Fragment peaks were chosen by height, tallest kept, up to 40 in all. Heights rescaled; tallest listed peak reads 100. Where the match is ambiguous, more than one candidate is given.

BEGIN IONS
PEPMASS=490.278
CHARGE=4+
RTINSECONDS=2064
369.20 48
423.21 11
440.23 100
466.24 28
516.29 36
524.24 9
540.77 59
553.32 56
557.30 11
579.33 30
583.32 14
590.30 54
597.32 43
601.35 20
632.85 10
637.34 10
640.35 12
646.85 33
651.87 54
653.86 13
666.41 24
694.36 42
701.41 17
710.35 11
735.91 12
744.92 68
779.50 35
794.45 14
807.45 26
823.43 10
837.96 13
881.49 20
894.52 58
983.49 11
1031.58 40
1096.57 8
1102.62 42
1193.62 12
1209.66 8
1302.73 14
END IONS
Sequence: VPSSVSVTVAHDLLLAGHR - 0.99
Monoisotopic mass: 1957.0745 Da; Share of listed intensity explained: 69%; Backbone bonds with an ion: 15 of 18
Interpreted peaks:
y3	369.20
y4-NH3	423.21
y4	440.23
y9++	516.29
y5	553.32
b6	557.30
b12++	590.30
y11++	601.35
b13++	646.85
y12++	651.87
y6	666.41
y13++	701.41
y14-H2O++	735.91
y14++	744.92
y7	779.50
y15++	794.45
y16++	837.96
y17++	881.49
y8	894.52
y9	1031.58
y10	1102.62
y12	1302.73

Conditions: Sample from Arabidopsis thaliana. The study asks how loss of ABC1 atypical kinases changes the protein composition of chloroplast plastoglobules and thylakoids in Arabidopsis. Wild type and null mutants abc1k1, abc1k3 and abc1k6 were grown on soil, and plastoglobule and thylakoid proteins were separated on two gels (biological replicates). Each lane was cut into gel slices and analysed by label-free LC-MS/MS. The sample: strain: Col-0; time: 2.5 weeks growth; medium: soil, 16 hour photoperiod. Digested with trypsin. For these measurements the instrument was Q Exactive.